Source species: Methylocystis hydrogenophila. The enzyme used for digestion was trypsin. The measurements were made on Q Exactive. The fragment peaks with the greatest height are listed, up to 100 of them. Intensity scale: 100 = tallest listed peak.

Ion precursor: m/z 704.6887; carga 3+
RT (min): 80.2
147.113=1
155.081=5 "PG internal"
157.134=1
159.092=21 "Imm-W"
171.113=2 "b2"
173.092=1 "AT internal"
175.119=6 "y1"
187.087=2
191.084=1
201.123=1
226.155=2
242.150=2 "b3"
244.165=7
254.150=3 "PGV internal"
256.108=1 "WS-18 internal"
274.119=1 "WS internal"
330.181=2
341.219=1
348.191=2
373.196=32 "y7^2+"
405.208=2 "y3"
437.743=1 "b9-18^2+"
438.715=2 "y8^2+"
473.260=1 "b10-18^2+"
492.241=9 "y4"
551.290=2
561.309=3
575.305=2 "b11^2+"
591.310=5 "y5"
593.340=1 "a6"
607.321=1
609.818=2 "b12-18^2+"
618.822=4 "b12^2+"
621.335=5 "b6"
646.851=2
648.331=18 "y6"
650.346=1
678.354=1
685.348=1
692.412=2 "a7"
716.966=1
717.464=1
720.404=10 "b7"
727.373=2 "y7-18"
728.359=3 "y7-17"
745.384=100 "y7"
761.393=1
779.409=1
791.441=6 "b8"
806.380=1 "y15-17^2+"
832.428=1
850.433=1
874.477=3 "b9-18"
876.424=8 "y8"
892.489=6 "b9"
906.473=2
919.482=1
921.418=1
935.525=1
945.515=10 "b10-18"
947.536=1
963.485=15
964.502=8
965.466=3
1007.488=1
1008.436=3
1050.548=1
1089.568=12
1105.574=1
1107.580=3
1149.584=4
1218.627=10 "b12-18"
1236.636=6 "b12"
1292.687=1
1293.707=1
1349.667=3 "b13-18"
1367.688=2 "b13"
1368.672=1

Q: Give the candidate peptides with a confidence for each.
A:
- LGALEHVATAWSMPGVSTER (confidence 99%)

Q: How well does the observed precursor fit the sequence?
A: The m/z calculates to 704.6896, so the error is -1.3 ppm.

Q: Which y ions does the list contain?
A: y1, y3, y4, y5, y6, y7 and y8.

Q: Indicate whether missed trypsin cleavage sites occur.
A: Missed sites: 0.